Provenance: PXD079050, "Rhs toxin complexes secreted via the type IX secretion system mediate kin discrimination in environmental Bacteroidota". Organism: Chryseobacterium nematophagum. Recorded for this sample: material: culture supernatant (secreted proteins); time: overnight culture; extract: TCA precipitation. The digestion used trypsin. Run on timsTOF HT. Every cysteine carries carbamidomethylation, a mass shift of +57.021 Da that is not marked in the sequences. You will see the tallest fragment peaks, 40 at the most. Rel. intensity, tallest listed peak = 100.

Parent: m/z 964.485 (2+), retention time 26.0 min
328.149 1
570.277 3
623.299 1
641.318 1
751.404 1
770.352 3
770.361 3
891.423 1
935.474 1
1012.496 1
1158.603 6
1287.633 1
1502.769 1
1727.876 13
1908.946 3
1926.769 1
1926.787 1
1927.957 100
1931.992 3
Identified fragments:
1927.957 parent
1727.876 y15
1158.603 y10
770.352 b7
1287.633 y11
891.423 b16++
751.404 y13++
623.299 b6-H2O
641.318 b6
Candidate: AEPETLEPAQEEKTVEK (prob. 90%)
Elemental formula: C82H134N20O33
Theoretical neutral mass: 1926.9422 Da
Matched intensity: 87%
Bond coverage: 5 of 16
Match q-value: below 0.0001
Observed mass: 1926.955 Da